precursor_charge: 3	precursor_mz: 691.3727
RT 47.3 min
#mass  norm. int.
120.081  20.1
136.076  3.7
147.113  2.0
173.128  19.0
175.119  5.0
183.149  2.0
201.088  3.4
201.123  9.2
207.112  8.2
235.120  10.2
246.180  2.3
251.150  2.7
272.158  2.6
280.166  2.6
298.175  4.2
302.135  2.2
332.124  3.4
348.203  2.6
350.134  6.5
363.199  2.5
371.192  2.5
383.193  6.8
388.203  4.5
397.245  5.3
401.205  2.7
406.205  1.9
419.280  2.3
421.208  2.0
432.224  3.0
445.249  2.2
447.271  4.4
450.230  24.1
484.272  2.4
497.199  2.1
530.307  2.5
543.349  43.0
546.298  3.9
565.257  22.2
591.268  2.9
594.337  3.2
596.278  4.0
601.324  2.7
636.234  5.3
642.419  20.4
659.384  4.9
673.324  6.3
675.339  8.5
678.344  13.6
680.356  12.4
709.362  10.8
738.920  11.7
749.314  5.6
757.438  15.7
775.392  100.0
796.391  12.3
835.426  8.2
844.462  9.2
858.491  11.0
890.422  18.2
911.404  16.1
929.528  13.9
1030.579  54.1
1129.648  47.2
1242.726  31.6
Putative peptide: FSDVFPHLVTATDVPSLVK, probability 99%
Mods: none
Precursor mass error: -1.3 ppm
Bond coverage: 12 of 18
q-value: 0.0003
Observed mass: 2071.096 Da
Order taken from the database: F1-D3, V4-F5, P6-H7, P15-L17
Assignments: 1030.579 [y10], 1129.648 [y11], 543.349 [y5], 1242.726 [y12], 642.419 [y6], 120.081 [F immonium], 173.128 [VT-CO internal], 757.438 [y7], 929.528 [y9], 738.920 [y14++], 858.491 [y8], 235.120 [PH internal], 201.123 [VT internal], 207.112 [a2], 350.134 [b3], 397.245 [VPSL internal], 447.271 [PHLV internal], 298.175 [PSL internal], 596.278 [b5], 332.124 [b3-H2O], 251.150 [HL internal], 348.203 [PHL internal], 272.158 [VTA internal], 280.166 [PSL-H2O internal], 246.180 [y2], 302.135 [SDV internal], 147.113 [y1]

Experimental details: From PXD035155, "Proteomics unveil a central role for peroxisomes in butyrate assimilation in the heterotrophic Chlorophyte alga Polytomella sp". Origin (species): Polytomella sp. SAG 198.80. Conditions of this sample: strain: SAG 198.80; material: cells; medium: HBP medium with butyrate (1 gC/L); time: exponential growth phase. Enzymatic digestion was performed using trypsin. Data were collected on Q Exactive HF.